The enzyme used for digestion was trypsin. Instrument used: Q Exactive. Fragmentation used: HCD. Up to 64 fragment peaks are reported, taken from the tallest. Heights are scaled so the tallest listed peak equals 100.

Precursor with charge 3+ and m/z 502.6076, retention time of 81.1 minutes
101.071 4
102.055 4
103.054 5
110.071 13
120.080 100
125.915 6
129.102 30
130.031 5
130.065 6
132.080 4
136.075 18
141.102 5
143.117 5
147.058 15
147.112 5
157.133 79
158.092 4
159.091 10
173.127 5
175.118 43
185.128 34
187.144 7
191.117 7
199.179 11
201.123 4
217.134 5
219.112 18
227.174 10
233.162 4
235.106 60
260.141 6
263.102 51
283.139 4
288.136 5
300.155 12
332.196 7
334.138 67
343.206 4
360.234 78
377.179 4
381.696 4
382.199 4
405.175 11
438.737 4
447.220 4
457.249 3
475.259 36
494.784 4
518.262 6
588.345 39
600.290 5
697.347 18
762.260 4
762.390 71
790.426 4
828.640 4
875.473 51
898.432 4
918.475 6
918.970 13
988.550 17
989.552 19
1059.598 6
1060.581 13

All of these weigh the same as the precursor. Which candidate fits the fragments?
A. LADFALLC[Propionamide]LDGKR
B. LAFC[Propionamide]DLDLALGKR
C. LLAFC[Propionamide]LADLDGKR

It is A, LADFALLC[Propionamide]LDGKR. Matched b and y ion counts: 15 for A, 4 for B and 6 for C.

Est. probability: 90%
Assignments:
120.08  immonium F
157.13  a2
158.09  y1-NH3
175.12  y1
185.13  b2
191.12  int(FA-CO)
199.18  int(LL-CO)
219.11  int(FA)
227.17  int(LL)
235.11  int(DF-CO)
260.14  int(LC[Propionamide]-CO)
263.10  int(DF)
288.14  int(LC[Propionamide])
300.16  b3
332.20  int(FAL)
334.14  int(ADF)
343.21  y3-NH3
360.23  y3
381.70  y6++
405.18  int(ADFA)
447.22  b4
457.25  y4-H2O
475.26  y4
494.78  y8++
518.26  b5
588.35  y5
762.39  y6
875.47  y7
918.48  b8
988.55  y8
989.55  y8 iso1
1059.60  y9